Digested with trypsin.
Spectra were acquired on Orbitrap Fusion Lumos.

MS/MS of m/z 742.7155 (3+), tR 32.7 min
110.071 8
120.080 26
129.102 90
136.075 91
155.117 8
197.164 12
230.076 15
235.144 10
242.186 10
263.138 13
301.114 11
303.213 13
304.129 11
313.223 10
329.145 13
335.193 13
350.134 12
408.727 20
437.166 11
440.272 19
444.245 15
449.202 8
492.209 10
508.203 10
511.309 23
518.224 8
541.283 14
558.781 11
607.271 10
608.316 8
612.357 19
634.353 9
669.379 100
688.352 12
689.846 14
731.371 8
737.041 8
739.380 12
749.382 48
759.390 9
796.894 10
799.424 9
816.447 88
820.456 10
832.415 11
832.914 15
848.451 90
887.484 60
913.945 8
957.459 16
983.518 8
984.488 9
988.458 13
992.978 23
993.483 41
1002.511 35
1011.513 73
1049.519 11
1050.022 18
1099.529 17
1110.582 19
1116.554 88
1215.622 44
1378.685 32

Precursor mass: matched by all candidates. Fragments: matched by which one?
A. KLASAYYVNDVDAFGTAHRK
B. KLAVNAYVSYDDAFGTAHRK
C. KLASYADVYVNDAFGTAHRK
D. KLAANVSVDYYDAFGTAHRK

Answer: C (KLASYADVYVNDAFGTAHRK). Matches (b and y ions) = 19 for A, 16 for B, 31 for C and 16 for D.

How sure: 99%
Peak assignments: 110.071 = immonium H, 120.080 = immonium F, 129.102 = y1-H2O, 136.075 = immonium Y, 230.076 = internal ND, 235.144 = internal VY-CO, 242.186 = b2, 263.138 = internal VY, 301.114 = internal NDA, 303.213 = y2, 313.223 = b3, 329.145 = internal VND, 335.193 = y6++, 350.134 = internal YAD, 408.727 = y7++, 437.166 = internal SYAD, 440.272 = y3, 444.245 = y8++, 449.202 = internal YADV, 492.209 = internal YVND, 511.309 = y4, 558.781 = y10++, 608.316 = y11++, 612.357 = y5, 634.353 = b6, 669.379 = y6, 689.846 = y12++, 731.371 = b7-H2O, 737.041 = precursor-NH3+++, 739.380 = y13++, 749.382 = b7, 796.894 = y14++, 799.424 = y7-NH3, 816.447 = y7, 820.456 = a8, 832.415 = y15++, 832.914 = y15++ iso1, 848.451 = b8, 887.484 = y8, 913.945 = y16++, 957.459 = y17++, 983.518 = a9, 992.978 = y18++, 993.483 = y18++ iso1, 1002.511 = y9, 1011.513 = b9, 1049.519 = y19++, 1050.022 = y19++ iso1, 1099.529 = y10-NH3, 1110.582 = b10, 1116.554 = y10, 1215.622 = y11, 1378.685 = y12